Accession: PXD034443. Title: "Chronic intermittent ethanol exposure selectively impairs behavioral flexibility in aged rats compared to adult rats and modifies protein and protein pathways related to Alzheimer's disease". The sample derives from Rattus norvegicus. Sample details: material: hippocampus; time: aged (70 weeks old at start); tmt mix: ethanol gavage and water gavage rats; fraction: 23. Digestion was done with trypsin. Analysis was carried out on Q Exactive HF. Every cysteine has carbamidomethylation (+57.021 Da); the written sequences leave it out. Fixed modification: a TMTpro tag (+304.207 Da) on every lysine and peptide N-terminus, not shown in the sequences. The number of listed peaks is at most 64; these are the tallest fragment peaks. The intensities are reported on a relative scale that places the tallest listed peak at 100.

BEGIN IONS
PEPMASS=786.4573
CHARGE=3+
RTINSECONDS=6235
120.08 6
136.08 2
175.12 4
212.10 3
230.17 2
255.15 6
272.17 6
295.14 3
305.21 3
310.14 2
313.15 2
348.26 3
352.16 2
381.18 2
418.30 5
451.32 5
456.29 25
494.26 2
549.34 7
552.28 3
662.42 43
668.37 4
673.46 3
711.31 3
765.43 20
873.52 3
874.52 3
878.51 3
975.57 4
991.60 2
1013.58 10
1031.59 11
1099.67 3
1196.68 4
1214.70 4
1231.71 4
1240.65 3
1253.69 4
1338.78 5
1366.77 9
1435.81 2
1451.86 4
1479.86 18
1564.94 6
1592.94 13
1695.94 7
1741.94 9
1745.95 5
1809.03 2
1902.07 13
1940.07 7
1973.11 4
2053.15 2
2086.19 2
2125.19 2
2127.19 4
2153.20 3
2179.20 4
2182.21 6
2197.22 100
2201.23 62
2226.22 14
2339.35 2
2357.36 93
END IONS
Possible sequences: no peptide assigned
Measured neutral mass: 2356.350 Da